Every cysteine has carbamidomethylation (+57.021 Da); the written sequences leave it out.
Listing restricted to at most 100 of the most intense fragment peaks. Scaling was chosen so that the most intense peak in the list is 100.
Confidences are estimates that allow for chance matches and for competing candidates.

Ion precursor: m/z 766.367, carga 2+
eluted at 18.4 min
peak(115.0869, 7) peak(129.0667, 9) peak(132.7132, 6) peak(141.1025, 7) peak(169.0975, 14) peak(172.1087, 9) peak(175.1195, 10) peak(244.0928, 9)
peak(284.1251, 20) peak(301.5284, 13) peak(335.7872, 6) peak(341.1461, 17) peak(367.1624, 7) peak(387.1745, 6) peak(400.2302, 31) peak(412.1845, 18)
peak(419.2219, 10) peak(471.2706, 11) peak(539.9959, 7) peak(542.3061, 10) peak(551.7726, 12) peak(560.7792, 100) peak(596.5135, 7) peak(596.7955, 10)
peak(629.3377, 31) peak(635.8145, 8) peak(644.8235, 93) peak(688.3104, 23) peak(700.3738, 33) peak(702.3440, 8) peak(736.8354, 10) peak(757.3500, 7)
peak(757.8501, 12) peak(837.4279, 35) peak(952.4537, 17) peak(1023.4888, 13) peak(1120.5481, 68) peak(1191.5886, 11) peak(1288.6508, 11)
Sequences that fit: {"GADPAPADHASAAPAGR": "secure, 99%"}
Modifications: none
Elemental formula: C63H98N22O23
Calculated mass: 1530.7175 Da
Bonds covered: 13 of 16
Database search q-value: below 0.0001
Order not fixed by the main ion series: G1-A2, P14-G16
Interpreted peaks: 175.1195 y1, 400.2302 y4, 471.2706 y5, 542.3061 y6, 629.3377 y7, 700.3738 y8, 837.4279 y9, 419.2219 y9²⁺, 952.4537 y10, 1023.4888 y11, 1120.5481 y12, 560.7792 y12²⁺, 1191.5886 y13, 1288.6508 y14, 644.8235 y14²⁺, 702.3440 y15²⁺, 129.0667 b2, 244.0928 b3, 341.1461 b4, 412.1845 b5, 551.7726 y12-H2O²⁺, 635.8145 y14-H2O²⁺, 757.3500 precursor-H2O²⁺, 757.8501 precursor-NH3²⁺, 141.1025 internal PA-CO, 169.0975 internal PA, 284.1251 internal ADP

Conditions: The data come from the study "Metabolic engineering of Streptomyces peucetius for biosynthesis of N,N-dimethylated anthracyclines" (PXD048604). The sample analysed here came from Streptomyces peucetius subsp. caesius. Proteins were proteolysed with trypsin. The spectra come from Q Exactive HF, and fragmentation was by HCD.